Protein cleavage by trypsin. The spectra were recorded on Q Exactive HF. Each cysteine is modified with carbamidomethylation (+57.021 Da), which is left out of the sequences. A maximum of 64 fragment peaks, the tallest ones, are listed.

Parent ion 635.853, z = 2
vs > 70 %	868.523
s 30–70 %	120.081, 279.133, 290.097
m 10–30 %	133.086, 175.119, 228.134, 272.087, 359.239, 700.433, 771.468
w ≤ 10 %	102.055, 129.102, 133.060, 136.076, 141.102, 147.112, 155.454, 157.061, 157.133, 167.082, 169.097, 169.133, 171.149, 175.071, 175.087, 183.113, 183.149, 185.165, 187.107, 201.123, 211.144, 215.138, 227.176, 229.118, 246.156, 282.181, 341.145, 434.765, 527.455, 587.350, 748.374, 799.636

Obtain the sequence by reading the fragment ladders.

The 2+ precursor at m/z 635.853 corresponds to a neutral mass of 1269.691 Da.

From the C-terminus, the y series, with water plus one proton (19.018) as its origin:
y1 175.119: +156.101 = R
y2 246.156: +71.037 = A
y3 359.239: +113.083 = L/I
y5 587.350: +228.111 = a gap, perhaps D + L/I, or E + V, or M + P
y6 700.433: +113.083 = L/I
y7 771.468: +71.035 = A
y8 868.523: +97.055 = P
From the final y ion to the full peptide (MH+): 402.18 = a gap, not read here

b ions, from the N-terminus, starting at a proton (1.007):
b2 175.071: +174.064 = tentatively S + S
b3 290.097: +115.026 = D

Between the cleavages of b 290.097 and y 868.523, by the precursor mass: 113.09 = L/I

Result: <gap 174.064>DLPAL<gap 228.111>LAR, incomplete where a mass is shown. L = Leu or Ile.

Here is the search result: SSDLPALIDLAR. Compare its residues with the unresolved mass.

- SS: calculated 174.064, observed 174.064
- ID: calculated 228.111, observed 228.111
Calculated mass 1269.693 Da; observed 1269.691 Da.

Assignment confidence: firm, 99%
Fragment assignments: 141.102 [int(PA-CO)], 157.061 [b2-H2O], 169.097 [int(PA)], 175.071 [b2], 175.119 [y1], 183.149 [int(LP-CO)], 201.123 [int(DL-CO)], 211.144 [int(LP)], 227.176 [int(LI)], 229.118 [int(DL)], 246.156 [y2], 272.087 [b3-H2O], 282.181 [int(LPA)], 290.097 [b3], 359.239 [y3], 434.765 [y8++], 587.350 [y5], 700.433 [y6], 771.468 [y7], 868.523 [y8]